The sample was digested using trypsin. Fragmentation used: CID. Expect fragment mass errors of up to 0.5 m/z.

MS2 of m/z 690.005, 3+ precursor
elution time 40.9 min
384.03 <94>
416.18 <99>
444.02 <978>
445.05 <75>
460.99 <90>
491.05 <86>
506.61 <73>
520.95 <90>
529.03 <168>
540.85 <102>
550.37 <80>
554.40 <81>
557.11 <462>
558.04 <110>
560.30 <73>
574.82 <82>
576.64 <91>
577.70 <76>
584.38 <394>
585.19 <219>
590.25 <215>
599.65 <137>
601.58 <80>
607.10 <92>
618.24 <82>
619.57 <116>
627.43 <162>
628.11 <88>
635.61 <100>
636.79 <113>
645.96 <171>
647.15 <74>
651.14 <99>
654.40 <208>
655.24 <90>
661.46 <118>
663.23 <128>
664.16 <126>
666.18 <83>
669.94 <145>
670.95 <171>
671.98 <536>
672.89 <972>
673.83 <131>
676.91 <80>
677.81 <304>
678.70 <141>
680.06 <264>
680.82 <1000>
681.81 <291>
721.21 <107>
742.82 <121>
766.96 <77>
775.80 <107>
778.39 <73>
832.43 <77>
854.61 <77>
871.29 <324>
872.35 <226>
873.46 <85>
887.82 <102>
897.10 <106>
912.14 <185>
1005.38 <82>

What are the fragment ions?
y4 416.18 | y6 +PA 584.38 | y9 +GET 871.29 | y17^2 832.43 | y18^2 +E 897.10 | b12^2 628.11 | b14^2 +ET 742.82 | b18^2 912.14 | y9-NH3 854.61 | y16-H2O^2 766.96 | y9+i 872.35

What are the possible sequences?
C(cam)DELVEHGASVGETPAAVVK [0.95]